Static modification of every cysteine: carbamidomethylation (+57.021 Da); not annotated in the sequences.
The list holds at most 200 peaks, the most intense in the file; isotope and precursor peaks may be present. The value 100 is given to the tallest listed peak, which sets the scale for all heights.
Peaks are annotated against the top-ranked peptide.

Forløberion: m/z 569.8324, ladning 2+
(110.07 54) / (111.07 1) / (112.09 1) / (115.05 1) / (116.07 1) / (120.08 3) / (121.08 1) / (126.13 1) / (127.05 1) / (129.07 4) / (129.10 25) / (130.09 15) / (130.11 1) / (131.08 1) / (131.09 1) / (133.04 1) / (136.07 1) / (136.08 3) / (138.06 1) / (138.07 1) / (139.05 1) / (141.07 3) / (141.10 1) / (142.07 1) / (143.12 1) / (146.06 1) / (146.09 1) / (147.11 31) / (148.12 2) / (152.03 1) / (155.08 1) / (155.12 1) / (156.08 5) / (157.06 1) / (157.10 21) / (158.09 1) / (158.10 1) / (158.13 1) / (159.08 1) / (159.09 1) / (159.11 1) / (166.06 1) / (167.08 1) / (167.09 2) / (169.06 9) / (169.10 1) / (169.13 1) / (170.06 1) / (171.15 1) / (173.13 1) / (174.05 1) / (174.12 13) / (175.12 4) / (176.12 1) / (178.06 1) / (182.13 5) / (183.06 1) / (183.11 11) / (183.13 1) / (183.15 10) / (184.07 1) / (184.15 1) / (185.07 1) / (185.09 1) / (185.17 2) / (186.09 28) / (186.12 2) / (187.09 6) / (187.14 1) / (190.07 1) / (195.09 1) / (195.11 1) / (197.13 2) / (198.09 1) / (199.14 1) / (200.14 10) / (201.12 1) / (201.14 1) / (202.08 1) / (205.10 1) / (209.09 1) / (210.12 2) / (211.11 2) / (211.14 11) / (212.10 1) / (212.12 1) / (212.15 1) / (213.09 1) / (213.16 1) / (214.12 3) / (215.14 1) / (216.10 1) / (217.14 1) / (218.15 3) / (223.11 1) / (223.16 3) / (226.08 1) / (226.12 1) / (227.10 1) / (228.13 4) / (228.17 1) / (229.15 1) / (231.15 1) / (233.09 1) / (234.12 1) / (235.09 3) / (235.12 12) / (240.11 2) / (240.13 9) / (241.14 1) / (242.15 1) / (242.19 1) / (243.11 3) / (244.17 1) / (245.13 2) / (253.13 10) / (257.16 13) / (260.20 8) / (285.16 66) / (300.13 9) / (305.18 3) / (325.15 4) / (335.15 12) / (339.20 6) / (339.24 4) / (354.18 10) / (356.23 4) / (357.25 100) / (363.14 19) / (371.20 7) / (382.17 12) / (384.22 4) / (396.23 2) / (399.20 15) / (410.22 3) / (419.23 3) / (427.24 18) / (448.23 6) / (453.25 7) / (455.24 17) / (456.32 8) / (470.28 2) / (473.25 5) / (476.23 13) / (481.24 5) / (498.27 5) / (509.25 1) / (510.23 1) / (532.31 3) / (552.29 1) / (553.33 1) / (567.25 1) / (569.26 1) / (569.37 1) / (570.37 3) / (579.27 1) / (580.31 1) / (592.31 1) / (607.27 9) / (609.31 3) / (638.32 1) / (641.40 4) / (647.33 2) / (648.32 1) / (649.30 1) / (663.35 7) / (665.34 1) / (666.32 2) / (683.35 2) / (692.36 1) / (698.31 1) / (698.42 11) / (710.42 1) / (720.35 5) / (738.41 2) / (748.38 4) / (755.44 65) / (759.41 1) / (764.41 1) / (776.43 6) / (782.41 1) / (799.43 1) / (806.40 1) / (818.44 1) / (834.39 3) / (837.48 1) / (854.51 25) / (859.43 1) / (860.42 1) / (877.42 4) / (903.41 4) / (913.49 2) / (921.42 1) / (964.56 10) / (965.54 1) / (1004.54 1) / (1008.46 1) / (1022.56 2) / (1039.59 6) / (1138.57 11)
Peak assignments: 147.11 (y1), 260.20 (y2), 357.25 (y3), 456.32 (y4), 641.40 (y6), 698.42 (y7), 755.44 (y8), 854.51 (y9), 1039.59 (y11), 157.10 (b2), 285.16 (b3), 384.22 (b4), 498.27 (b6), 683.35 (b8), 782.41 (b9), 130.09 (y1-NH3), 242.19 (y2-H2O), 339.24 (y3-H2O), 553.33 (y5-NH3), 738.41 (y8-NH3), 837.48 (y9-NH3), 965.54 (y10-NH3), 1022.56 (y11-NH3), 481.24 (b6-NH3), 665.34 (b8-H2O), 666.32 (b8-NH3), 764.41 (b9-H2O), 129.10 (a2), 257.16 (a3), 356.23 (a4), 115.05 (int(GG)), 129.07 (int(GA)), 158.09 (int(GQ-CO)), 169.13 (int(VP-CO)), 183.15 (int(PL-CO)), 186.09 (int(GQ)), 186.12 (int(NV-CO)), 197.13 (int(VP)), 200.14 (int(QV-CO)), 211.14 (int(PL)), 214.12 (int(NV)), 228.13 (int(QV)), 243.11 (int(GAN)), 300.13 (int(GGAN)), 130.11 (a2 isotope), 131.09 (y1-NH3 isotope), 148.12 (y1 isotope), 184.15 (int(PL-CO) isotope), 187.09 (int(GQ) isotope), 201.14 (int(QV-CO) isotope), 212.15 (int(PL) isotope)
Putative peptide: VGQVGGANVPLK
Probability correct: 0.99
Lower-ranked matches: n/a
PTMs: none
Formula: C50H87N15O15
Monoisotopic mass: 1137.6506 Da
Species: Spodoptera frugiperda
Stretches of unproven order: A7-N8

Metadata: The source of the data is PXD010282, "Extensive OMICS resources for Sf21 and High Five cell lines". The study covers Spodoptera frugiperda and Trichoplusia ni. Sample details: strain: Sf21; material: cells; extract: tryptic peptides, high pH reversed-phase prefractionated; method: MaxQuant Andromeda peak list, HCD FTMS. Digestion: trypsin. Note that fragments of known charge are reported as if singly charged.